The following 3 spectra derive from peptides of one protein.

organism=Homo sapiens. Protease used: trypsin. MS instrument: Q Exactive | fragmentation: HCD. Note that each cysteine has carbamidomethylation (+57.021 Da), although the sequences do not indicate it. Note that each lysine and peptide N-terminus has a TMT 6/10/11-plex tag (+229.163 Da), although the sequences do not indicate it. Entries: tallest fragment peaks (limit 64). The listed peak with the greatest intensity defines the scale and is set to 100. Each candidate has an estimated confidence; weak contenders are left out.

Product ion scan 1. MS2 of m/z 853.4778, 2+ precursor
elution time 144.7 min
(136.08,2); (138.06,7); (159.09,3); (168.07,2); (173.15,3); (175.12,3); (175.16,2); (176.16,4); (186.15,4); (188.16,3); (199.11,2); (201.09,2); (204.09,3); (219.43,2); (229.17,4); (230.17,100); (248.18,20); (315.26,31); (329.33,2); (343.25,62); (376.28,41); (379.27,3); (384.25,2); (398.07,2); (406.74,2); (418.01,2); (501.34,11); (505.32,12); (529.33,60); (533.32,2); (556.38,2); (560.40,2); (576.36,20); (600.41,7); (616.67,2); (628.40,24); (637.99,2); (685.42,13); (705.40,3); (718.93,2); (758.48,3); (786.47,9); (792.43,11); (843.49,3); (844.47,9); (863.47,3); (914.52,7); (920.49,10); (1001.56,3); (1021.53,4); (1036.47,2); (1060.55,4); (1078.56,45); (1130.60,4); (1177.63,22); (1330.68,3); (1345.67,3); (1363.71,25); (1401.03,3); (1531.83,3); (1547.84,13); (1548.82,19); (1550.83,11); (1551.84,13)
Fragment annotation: y1 = 376.28; y2 = 505.32; y3 = 576.36; y4 = 705.40; y5 = 792.43; y6 = 863.47; y7 = 920.49; y8 = 1021.53; y9 = 1078.56; y10 = 1177.63; y11 = 1363.71; b1 = 343.25; b2 = 529.33; b3 = 628.40; b4 = 685.42; b5 = 786.47; b6 = 843.49; b7 = 914.52; b8 = 1001.56; b9 = 1130.60; b11 = 1330.68; y9-H2O = 1060.55; a1 = 315.26; a2 = 501.34; a3 = 600.41; a5 = 758.48; precursor-H2O^2 = 844.47; int(EA) = 201.09; imm(W) = 159.09; intact tag = 230.17
Candidates, best first: {"LWVGTGASEAEK": "99%"}

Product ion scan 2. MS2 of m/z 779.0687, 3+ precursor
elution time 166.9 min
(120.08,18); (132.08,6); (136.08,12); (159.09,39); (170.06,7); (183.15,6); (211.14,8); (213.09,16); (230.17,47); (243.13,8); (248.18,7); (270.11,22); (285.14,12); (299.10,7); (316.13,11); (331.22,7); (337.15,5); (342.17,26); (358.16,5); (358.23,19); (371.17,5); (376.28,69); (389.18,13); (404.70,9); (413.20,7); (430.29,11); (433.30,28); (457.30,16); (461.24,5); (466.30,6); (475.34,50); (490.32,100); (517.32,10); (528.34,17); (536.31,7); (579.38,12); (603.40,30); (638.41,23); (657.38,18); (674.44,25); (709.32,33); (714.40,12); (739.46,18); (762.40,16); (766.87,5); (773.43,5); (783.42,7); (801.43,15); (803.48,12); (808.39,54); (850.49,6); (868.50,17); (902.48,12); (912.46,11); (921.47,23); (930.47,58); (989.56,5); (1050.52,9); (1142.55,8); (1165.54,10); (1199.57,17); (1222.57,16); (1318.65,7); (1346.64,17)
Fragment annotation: y1 = 376.28; y2 = 433.30; y3 = 490.32; y4 = 603.40; y5 = 674.44; y6 = 803.48; y7 = 989.56; b1 = 358.23; b2 = 457.30; b3 = 528.34; b4 = 657.38; b5 = 714.40; b6 = 801.43; b7 = 930.47; b9 = 1142.55; b10 = 1199.57; b11 = 1346.64; b6-H2O = 783.42; b7-H2O = 912.46; a6 = 773.43; a7 = 902.48; a11 = 1318.65; int(PD) = 213.09; int(PDG) = 270.11; int(WE) = 316.13; imm(F) = 120.08; imm(W) = 159.09; intact tag = 230.17
Candidates, best first: {"QVAEGSEPDGFWEALGGK": "99%"}

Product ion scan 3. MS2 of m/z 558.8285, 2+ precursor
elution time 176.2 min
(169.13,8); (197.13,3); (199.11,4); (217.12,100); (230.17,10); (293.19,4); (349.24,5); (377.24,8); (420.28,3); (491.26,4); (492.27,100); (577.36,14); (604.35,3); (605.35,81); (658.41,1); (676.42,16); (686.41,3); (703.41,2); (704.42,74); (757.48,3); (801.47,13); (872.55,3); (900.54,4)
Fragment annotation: y2 = 217.12; b1 = 377.24; b2 = 492.27; b3 = 605.35; b4 = 704.42; b5 = 801.47; b6 = 900.54; y2-H2O = 199.11; b4-H2O = 686.41; a1 = 349.24; a3 = 577.36; a4 = 676.42; a6 = 872.55; int(VP-CO) = 169.13; int(VP) = 197.13; intact tag = 230.17
Candidates, best first: {"FDLVPVPT": "99%"}

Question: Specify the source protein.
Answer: Gelsolin (GSN, P06396).

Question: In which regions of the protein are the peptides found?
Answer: FDLVPVPT (76-83), LWVGTGASEAEK (604-615), QVAEGSEPDGFWEALGGK (631-648).

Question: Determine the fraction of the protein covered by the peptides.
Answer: Of 782 residues, they cover 38 (5%).